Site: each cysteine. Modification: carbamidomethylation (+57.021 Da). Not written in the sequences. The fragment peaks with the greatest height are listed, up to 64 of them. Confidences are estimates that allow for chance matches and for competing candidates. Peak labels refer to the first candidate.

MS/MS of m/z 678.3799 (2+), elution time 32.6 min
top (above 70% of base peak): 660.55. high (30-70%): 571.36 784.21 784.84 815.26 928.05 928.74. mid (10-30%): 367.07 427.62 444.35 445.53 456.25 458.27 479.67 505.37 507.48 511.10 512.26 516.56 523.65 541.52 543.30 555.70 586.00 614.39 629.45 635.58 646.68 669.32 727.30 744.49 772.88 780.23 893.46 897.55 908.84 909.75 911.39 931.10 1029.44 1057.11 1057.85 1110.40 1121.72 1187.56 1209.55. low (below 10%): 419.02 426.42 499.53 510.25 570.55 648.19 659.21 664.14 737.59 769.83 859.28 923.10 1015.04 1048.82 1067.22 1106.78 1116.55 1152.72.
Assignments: 629.45 y(6); 669.32 precursor-H2O^2+; 727.30 b(8); 744.49 y(7); 815.26 y(8); 893.46 b(10)-H2O; 911.39 b(10); 928.74 y(9); 1029.44 y(10); 1110.40 b(12); 1116.55 y(11); 1187.56 y(12); 1209.55 b(13)
Best candidate: APASTIADLAQAVK
Confidence in the match: 99%
Mods: none | Elemental formula: C59H102N16O20 | Calculated monoisotopic mass: 1354.7456 Da | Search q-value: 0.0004 | From protein: UDP-glucose 4-epimerase (FXB42_16070, A0A5D0WIC9) | Species: Acetobacterium wieringae | Order not fixed by the main ion series: A1-P2, L9-A10, Q11-A12

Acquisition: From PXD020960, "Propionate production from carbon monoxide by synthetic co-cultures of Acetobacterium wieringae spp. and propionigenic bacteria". Species in the dataset: Acetobacterium wieringae and Anaerotignum neopropionicum DSM 3847. Conditions of this sample: strain: Acetobacterium wieringae strain JM + Anaerotignum neopropionicum DSM 3847; material: cell pellet; treatment: carbon monoxide with 20 mM acetate; medium: basal medium with 1 mM formate, 0.1 g/L yeast extract, 20 mM acetate, CO/N2/CO2 (50:30:20) headspace; time: day 4; extract: SDS lysate, in-gel trypsin digest; fraction: gel slice 2. Peptides were produced with trypsin as the protease. Instrument: LTQ Orbitrap (fragmentation by CID). Fragment m/z values are accurate only to about 0.5.